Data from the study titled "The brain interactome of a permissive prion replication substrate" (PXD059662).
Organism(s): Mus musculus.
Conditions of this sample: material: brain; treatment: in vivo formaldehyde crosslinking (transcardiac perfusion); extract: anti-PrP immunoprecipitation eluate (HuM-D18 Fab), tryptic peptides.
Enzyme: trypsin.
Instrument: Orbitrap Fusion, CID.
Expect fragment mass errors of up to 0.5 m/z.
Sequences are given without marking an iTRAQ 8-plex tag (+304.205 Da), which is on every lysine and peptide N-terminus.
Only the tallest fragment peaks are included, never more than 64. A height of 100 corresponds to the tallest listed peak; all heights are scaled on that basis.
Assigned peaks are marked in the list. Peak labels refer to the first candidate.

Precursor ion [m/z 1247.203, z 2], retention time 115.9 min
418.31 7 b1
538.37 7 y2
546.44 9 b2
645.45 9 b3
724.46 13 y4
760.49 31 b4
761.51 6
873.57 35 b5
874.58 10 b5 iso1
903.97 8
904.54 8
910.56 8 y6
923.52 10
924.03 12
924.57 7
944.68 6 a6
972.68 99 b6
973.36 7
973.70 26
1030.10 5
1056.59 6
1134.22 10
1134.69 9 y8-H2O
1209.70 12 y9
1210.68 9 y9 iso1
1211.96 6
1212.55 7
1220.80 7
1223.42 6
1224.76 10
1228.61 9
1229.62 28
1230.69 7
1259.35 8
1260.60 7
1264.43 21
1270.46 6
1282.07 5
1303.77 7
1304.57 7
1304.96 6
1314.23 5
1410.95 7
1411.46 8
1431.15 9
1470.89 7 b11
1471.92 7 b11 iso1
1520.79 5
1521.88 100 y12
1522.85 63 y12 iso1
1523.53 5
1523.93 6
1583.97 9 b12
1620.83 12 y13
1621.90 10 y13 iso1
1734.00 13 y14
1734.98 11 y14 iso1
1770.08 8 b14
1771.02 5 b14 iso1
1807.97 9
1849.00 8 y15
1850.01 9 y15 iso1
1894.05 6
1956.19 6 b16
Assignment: LQVDIVPSQGEISVGESK (prob. 99%)
Mods: only the fixed ones; Molecular formula: C95[13C]14H185N27[15N]2O36; Theoretical neutral mass: 2492.3947 Da; Share of listed intensity explained: 63%; Cleavages seen: 11 of 17; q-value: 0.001; Protein: Neural cell adhesion molecule 1 (Ncam1, P13595); Precursor neutral mass: 2492.391 Da; Order taken from the database: P7-Q9, G10-E11, S13-V14, G15-E16, S17-K18